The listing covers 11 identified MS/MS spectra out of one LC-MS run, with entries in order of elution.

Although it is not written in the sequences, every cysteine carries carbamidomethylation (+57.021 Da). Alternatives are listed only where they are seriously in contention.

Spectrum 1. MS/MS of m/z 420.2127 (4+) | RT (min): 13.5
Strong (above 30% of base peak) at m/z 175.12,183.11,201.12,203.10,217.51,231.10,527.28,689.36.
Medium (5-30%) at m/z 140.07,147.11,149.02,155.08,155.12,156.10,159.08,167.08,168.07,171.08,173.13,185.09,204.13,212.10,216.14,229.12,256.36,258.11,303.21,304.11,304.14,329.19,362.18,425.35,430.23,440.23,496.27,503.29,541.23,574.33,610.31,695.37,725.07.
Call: EVTEEVSSKDAAEKR, near certain, 99%
Mods: none; Monoisotopic mass: 1676.8217 Da; Bonds covered: 8 of 14; Observed mass: 1676.822 Da; Order taken from the database: E1-V2, T3-E4, E5-V6, S7-K9, A12-E13
Matched peaks: y1 +R (175.12), y2 +K (303.21), y4 +AE (503.29), y5 +A (574.33), y6 +D (689.36), y9 2+ +SSK (496.27), y11 2+ +EV (610.31), b2 +EV (229.12), a2 (201.12), internal DAA (258.11)

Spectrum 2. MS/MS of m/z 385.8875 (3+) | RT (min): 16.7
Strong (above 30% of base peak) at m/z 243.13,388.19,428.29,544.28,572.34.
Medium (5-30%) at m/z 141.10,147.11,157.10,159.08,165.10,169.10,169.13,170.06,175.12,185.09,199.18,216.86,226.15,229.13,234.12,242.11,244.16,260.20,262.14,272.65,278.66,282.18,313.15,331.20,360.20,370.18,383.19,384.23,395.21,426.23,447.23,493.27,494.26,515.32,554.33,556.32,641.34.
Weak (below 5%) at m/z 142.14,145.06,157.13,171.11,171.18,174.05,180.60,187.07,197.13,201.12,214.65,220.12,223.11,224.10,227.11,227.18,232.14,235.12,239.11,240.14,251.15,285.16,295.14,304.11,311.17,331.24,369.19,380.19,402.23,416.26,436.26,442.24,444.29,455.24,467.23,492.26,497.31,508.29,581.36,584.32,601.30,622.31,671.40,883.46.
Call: SRGSPVGSPALK, near certain, 99%
Mods: none; Monoisotopic mass: 1154.6408 Da; Bonds covered: 8 of 11; Observed mass: 1154.641 Da; Order taken from the database: S1-S4
Matched peaks: y1 +K (147.11), y2 +L (260.20), y3 +A (331.24), y4 +P (428.29), y4 2+ (214.65), y5 +S (515.32), y6 +G (572.34), y7 +V (671.40), b4 (388.19), b5 2+ +P (243.13), b6 +V (584.32), b7 +G (641.34), y5-H2O (497.31), y6-H2O (554.33), b2-NH3 (227.11), b4-H2O (370.18), b5-H2O (467.23), b5-H2O 2+ (234.12), a4 (360.20), a6 (556.32), internal PA-CO (141.10), internal GS (145.06), internal VG (157.10), internal PA (169.10), internal PV-CO (169.13), internal SP (185.09), internal PV (197.13), internal GSP-H2O (224.10), internal GSP (242.11), internal PAL (282.18), internal GSPA (313.15)

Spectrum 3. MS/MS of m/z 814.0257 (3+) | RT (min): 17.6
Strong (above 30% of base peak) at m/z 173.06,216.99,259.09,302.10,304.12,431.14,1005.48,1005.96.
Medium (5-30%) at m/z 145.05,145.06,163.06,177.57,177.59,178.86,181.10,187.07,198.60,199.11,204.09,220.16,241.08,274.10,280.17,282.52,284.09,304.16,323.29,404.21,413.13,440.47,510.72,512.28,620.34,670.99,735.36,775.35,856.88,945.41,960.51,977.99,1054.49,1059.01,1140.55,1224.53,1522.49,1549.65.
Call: DGEEPTVYSDEEEPKDESTRK, very likely, 90%
Mods: none; Monoisotopic mass: 2439.0561 Da; Bonds covered: 8 of 20; Observed mass: 2439.055 Da; Order taken from the database: D1-G2, P5-V7, S9-E13, P14-K15, E17-K21
Matched peaks: y5 (620.34), y6 +D (735.36), y8 +PK (960.51), y13 2+ (775.35), y14 2+ +Y (856.88), y17 2+ +PTV (1005.48), b2 +DG (173.06), b3 +E (302.10), b4 +E (431.14), b3-H2O (284.09), b4-H2O (413.13), a2 (145.06), a3 (274.10), internal PT-H2O (181.10), internal GE (187.07), internal PT (199.11), internal EE-H2O (241.08), internal EE (259.09)

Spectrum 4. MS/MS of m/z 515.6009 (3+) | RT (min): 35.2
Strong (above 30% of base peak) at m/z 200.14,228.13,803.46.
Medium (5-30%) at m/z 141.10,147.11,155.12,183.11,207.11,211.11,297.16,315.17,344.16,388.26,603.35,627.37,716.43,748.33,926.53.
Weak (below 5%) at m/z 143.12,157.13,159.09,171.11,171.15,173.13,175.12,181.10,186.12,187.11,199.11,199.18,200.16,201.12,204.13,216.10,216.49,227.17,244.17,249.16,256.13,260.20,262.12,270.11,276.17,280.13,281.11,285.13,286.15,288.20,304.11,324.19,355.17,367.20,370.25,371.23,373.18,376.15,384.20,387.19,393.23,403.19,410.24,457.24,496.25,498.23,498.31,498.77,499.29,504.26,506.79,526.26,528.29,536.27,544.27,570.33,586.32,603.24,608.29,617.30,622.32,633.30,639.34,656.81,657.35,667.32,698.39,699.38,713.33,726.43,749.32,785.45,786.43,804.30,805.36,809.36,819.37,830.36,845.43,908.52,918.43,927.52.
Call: RESPYDAVVFHPK, very likely, 90%
Mods: none; Monoisotopic mass: 1543.7783 Da; Bonds covered: 9 of 12; Observed mass: 1543.781 Da; Order taken from the database: R1-E2, P4-Y5, F10-H11
Matched peaks: y1 +K (147.11), y2 +P (244.17), y4 +FH (528.29), y5 +V (627.37), y6 +V (726.43), b2 +RE (286.15), b3 +S (373.18), b5 +PY (633.30), b6 +D (748.33), b7 +A (819.37), b8 +V (918.43), b3-H2O (355.17)

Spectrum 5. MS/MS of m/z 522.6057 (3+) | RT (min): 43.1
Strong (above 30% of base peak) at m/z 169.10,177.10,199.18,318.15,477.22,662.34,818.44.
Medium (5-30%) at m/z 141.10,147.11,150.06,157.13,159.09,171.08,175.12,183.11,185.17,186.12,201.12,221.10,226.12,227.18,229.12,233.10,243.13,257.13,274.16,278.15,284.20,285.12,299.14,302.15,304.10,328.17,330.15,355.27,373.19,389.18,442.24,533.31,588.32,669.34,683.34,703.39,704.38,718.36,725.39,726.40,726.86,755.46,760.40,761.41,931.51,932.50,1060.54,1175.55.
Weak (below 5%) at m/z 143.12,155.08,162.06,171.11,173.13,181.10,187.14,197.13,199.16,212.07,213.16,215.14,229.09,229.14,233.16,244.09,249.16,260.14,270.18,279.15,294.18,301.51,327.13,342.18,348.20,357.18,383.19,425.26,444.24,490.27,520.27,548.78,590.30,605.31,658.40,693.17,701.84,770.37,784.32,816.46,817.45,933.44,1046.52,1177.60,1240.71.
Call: LDQLRQEYLEMK, very likely, 90%
Mods: none; Monoisotopic mass: 1564.7919 Da; Bonds covered: 8 of 11; Observed mass: 1564.795 Da; Order taken from the database: R5-E7, L9-E10
Matched peaks: y1 +K (147.11), y2 +M (278.15), y4 +LE (520.27), y5 +Y (683.34), y5 2+ (342.18), y8 2+ +RQE (548.78), y9 2+ +L (605.31), y10 2+ +Q (669.34), y11 2+ +D (726.86), b2 +LD (229.12), b3 +Q (357.18), b7 2+ (442.24), b8 +Y (1046.52), y2-H2O (260.14), y3-H2O (389.18), b11-NH3 2+ (701.84), a2 (201.12)

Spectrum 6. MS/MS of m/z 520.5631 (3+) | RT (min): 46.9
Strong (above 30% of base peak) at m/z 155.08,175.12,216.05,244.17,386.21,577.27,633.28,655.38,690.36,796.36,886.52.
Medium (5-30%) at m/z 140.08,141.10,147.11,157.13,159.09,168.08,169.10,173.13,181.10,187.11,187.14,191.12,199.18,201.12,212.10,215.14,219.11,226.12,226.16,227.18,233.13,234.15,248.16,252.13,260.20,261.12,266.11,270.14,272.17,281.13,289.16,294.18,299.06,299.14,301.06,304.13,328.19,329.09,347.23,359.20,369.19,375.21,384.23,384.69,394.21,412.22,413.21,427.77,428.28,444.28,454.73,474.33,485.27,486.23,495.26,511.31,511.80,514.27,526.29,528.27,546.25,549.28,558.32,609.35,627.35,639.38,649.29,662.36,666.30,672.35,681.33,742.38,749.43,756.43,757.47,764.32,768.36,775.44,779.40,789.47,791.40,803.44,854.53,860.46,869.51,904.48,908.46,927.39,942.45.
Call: DVRDYFMSCPNR, near certain, 99%
Mods: only the fixed ones; Monoisotopic mass: 1558.6657 Da; Bonds covered: 8 of 11; Observed mass: 1558.667 Da; Order taken from the database: D1-D4
Matched peaks: y1 +R (175.12), y2 +N (289.16), y3 +P (386.21), y4 +C (546.25), y5 +S (633.28), y6 +M (764.32), b4 (486.23), b5 +Y (649.29), b6 +F (796.36), y3-NH3 (369.19), a2 (187.11)

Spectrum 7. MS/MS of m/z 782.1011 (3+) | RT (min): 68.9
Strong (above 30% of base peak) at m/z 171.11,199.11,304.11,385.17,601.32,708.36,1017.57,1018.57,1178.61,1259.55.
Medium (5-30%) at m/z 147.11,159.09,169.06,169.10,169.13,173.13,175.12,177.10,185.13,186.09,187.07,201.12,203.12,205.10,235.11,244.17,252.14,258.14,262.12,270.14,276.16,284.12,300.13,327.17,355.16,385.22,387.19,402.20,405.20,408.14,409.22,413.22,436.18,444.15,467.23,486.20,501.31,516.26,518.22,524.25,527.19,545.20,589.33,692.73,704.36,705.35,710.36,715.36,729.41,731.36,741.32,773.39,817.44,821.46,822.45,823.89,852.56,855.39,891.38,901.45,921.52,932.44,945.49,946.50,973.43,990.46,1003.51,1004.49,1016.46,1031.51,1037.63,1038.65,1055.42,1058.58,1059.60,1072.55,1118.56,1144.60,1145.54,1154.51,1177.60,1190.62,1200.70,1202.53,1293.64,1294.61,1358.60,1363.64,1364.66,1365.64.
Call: SRPSSTSTGAVLYGQPLLVSVPK, very likely, 90%
Mods: none; Monoisotopic mass: 2343.2798 Da; Bonds covered: 7 of 22; Observed mass: 2343.281 Da; Order taken from the database: S1-A10, G14-Q15, P16-V21
Matched peaks: y1 +K (147.11), y2 +P (244.17), y8 (852.56), y10 +GQ (1037.63), y11 +Y (1200.70), b10 (932.44), b11 +V (1031.51), b11 2+ (516.26), b12 +L (1144.60), a11 (1003.51)
Probable second peptide in the scan: EGSVMLQIDVDTVR (2+), giving y1 (175.12), b2 (187.07), y5 (589.33), y6 (704.36), y7 (817.44), y8 (945.49)

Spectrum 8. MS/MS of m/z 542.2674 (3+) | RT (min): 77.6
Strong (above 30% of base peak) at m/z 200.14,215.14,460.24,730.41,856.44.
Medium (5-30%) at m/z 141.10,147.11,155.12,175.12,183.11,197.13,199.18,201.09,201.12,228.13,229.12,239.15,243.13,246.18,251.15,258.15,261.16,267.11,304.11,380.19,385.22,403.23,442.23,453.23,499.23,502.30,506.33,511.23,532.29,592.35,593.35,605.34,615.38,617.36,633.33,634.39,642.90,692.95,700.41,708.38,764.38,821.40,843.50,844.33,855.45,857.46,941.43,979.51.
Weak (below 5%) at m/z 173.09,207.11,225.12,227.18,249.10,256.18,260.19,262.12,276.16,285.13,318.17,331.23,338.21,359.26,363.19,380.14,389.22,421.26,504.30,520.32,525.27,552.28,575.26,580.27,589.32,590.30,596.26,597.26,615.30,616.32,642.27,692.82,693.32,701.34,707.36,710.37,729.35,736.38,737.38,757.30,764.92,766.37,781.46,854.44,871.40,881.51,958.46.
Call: IHEMMDSFQFLVK, very likely, 90%
Mods: none; Monoisotopic mass: 1623.7789 Da; Bonds covered: 11 of 12; Observed mass: 1623.780 Da; Order taken from the database: I1-H2
Matched peaks: y1 +K (147.11), y2 +V (246.18), y3 +L (359.26), y4 +F (506.33), y5 +Q (634.39), y6 +F (781.46), b2 +IH (251.15), b3 +E (380.19), b4 +M (511.23), b5 +M (642.27), b6 +D (757.30), b7 +S (844.33), y5-NH3 (617.36)
Probable second peptide in the scan: VREFTMAEIEHFVDPSEK (4+), giving b2 (256.18), y3 (363.19), b3 (385.22), y4 (460.24), b4 (532.29), b6 (764.38), y7 (821.40), y8 (958.46)

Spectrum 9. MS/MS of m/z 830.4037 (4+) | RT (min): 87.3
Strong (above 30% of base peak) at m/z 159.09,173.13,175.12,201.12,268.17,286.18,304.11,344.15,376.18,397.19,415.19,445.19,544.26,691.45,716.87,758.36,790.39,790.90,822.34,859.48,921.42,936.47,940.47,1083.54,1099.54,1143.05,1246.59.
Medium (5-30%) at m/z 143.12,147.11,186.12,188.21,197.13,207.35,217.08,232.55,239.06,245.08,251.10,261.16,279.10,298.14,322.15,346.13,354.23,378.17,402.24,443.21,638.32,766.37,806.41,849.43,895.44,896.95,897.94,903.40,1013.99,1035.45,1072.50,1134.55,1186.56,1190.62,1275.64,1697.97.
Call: VTDEVVDYISGGGFSNVFPRPSYQEEAVTR, very likely, 90%
Mods: none; Monoisotopic mass: 3317.5841 Da; Bonds covered: 13 of 29; Observed mass: 3317.586 Da; Order taken from the database: V1-T2, D3-E4, V6-D7, N16-V17, P19-T29
Matched peaks: y1 +R (175.12), y12 2+ (716.87), y13 2+ +F (790.39), y15 2+ +NV (896.95), y16 2+ +S (940.47), y17 2+ +F (1013.99), y20 2+ +GGG (1099.54), y21 2+ +S (1143.05), b2 +VT (201.12), b4 +DE (445.19), b5 +V (544.26), b7 +VD (758.36), b8 +Y (921.42), b3-H2O (298.14), b8-H2O (903.40), a2 (173.13), internal DEV (344.15), internal TDE (346.13), internal DEVV (443.21), y13 2+ M+1 (790.90)
Probable second peptide in the scan: EVWYFGLQYVDNK (2+), giving y1 (147.11), y2 (261.16), y3 (376.18), b3 (415.19), y5 (638.32), y6 (766.37), b9 (1186.56)

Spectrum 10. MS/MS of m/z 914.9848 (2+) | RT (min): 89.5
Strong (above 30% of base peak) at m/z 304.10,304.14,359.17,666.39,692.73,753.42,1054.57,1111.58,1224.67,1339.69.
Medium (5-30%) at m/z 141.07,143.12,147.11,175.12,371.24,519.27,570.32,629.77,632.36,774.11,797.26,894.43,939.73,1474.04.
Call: AGFTIDLGPGFSPPTPVR, very likely, 90%
Mods: none; Monoisotopic mass: 1827.9519 Da; Bonds covered: 8 of 17; Observed mass: 1827.955 Da; Order taken from the database: A1-I5, P9-F11, P13-T15, P16-V17
Matched peaks: y1 +R (175.12), y3 +PV (371.24), y6 +PPT (666.39), y7 +S (753.42), y10 +PGF (1054.57), y11 +G (1111.58), y12 +L (1224.67), y13 +D (1339.69), y10-NH3 2+ (519.27), b4-H2O (359.17)

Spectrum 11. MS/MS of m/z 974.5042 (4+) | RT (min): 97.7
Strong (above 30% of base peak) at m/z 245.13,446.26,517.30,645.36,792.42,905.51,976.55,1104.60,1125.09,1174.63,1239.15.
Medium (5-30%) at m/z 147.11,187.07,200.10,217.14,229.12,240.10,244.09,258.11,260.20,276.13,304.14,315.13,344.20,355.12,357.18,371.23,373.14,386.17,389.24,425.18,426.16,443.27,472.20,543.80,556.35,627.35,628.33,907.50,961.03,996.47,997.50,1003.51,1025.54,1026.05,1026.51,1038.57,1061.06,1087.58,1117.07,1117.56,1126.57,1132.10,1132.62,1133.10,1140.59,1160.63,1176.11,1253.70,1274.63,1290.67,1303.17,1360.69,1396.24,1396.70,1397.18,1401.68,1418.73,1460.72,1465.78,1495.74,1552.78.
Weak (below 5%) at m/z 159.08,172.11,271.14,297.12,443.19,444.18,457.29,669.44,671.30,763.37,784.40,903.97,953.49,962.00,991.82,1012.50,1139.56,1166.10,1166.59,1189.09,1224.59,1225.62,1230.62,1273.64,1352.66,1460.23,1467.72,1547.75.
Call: MLVVLLQANRDPDARIDEAQVEQDAQALFQAGELK, near certain, 99%
Mods: none; Monoisotopic mass: 3893.9946 Da; Bonds covered: 25 of 34; Observed mass: 3893.988 Da; Order taken from the database: M1-L2, Q7-D11, P12-D13, A14-D17
Matched peaks: y1 +K (147.11), y2 +L (260.20), y3 +E (389.24), y4 +G (446.26), y5 +A (517.30), y6 +Q (645.36), y7 +F (792.42), y8 +L (905.51), y9 +A (976.55), y10 +Q (1104.60), y12 +DA (1290.67), y13 +Q (1418.73), b2 +ML (245.13), b3 +V (344.20), b4 +V (443.27), b5 +L (556.35), b6 +L (669.44), b11 (1253.70), b13 +PD (1465.78), b17 2+ (961.03), b18 2+ +E (1025.54), b19 2+ +A (1061.06), b20 2+ +Q (1125.09), b21 2+ +V (1174.63), b22 2+ +E (1239.15), b23 2+ +Q (1303.17), b24 2+ +D (1360.69), b26 2+ +AQ (1460.23), b27 3+ +A (997.50), y3-H2O (371.23), y6-NH3 (628.33), y10-NH3 (1087.58), y10-H2O 2+ (543.80), y12-NH3 (1273.64), b21-NH3 2+ (1166.10), b22-NH3 2+ (1230.62), a2 (217.14), internal DA-CO (159.08), internal DA (187.07), internal QA (200.10), internal ID (229.12), internal EQ-H2O (240.10), internal QD (244.09), internal EQ (258.11), internal AQA (271.14), internal FQ (276.13), internal QDA (315.13), internal EQD-H2O (355.12), internal QVE (357.18), internal EQD (373.14), internal DAQA (386.17), internal QDAQ (443.19), internal DEAQ (444.18), internal VEQD (472.20), y12-NH3 M+1 (1274.63), b26 2+ M+1 (1460.72)

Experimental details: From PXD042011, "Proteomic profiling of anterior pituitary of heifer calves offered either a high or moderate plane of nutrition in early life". Species: Bos taurus. The study asks how an enhanced plane of nutrition in early life affects the anterior pituitary proteome of heifer calves. Calves were fed a high or moderate plane of nutrition from 3 to 21 weeks of age. Anterior pituitary tissue was then harvested for label-free proteomics. Frozen pituitary tissue was bead-homogenised and the protein extracted, then digested with the PreOmics iST kit. Label-free LC-MS/MS used an M-Class UPLC coupled to a Q Exactive HF-X in random order. Proteins were quantified with MaxQuant. The sample: material: anterior pituitary; time: 21 weeks of age. The peptides result from digestion with trypsin. Fragmentation method: HCD.